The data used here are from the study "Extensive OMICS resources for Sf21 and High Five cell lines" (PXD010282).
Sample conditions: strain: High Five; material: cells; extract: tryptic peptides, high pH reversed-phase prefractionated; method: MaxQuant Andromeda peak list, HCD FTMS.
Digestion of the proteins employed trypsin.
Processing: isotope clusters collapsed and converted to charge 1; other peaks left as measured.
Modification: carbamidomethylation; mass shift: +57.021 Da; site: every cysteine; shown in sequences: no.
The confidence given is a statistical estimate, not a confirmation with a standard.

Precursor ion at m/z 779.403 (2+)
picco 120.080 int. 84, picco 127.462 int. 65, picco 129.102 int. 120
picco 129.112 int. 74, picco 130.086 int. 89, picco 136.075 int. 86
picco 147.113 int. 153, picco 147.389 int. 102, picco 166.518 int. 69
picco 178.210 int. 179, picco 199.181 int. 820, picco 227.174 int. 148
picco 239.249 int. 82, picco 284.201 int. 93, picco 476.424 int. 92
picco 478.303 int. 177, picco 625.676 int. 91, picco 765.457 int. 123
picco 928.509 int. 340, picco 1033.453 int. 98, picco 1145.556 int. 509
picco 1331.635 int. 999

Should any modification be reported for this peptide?
The answer is no.

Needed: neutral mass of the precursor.
Result 1556.791 Da; calc: (m/z − 1.00728) × 2.

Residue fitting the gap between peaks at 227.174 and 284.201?
The gap is 57.027, which matches glycine (G), residue mass 57.021.

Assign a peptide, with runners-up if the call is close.
LIGEGCYSTVFLAK
Confidence: secure, 99%

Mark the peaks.
| m/z | ion |
|---|---|
| 120.080 | immonium F |
| 129.102 | y(1)-H2O |
| 130.086 | y(1)-NH3 |
| 136.075 | immonium Y |
| 147.113 | y(1) |
| 199.181 | a(2) |
| 227.174 | b(2) |
| 284.201 | b(3) |
| 478.303 | y(4) |
| 765.457 | y(7) |
| 928.509 | y(8) |
| 1145.556 | y(10) |
| 1331.635 | y(12) |